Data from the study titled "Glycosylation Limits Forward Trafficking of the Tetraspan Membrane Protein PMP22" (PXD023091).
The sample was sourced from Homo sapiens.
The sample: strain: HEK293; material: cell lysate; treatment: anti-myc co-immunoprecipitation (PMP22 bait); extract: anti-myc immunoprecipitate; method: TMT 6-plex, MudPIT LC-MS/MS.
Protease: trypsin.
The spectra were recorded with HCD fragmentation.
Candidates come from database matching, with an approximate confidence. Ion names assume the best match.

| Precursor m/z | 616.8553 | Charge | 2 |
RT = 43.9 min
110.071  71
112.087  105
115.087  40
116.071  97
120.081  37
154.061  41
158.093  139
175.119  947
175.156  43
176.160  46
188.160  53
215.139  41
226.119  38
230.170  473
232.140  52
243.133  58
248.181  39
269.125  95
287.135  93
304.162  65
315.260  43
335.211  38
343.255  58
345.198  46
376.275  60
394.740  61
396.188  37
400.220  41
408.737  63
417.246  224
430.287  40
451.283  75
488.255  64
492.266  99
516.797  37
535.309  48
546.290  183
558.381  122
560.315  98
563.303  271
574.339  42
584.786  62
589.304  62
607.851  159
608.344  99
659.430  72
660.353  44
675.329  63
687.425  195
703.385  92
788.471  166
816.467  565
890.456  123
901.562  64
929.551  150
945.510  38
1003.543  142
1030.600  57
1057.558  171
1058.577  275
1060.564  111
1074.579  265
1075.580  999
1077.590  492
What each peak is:
175.119  y1
304.162  y2
417.246  y3
546.290  y4
675.329  y5
516.797  y6++
560.315  y7++
558.381  b3
687.425  b4
816.467  b5
408.737  b5++
929.551  b6
158.093  y1-NH3
287.135  y2-NH3
400.220  y3-NH3
335.211  b4-H2O++
659.430  a4
788.471  a5
901.562  a6
607.851  p-H2O++
608.344  p-NH3++
215.139  int EI-CO
243.133  int EI
574.339  int SK[TMT6plex]E
703.385  int SK[TMT6plex]EE
112.087  Imm-R-NH3
230.170  whole tag
Candidate sequences:
1) LSK[TMT6plex]EEIER, 99%
Chemical formula: C50[13C]4H94N13[15N]O18
Monoisotopic mass: 1231.6975 Da
Share of listed intensity explained: 50%
Cleavages seen: 7 of 7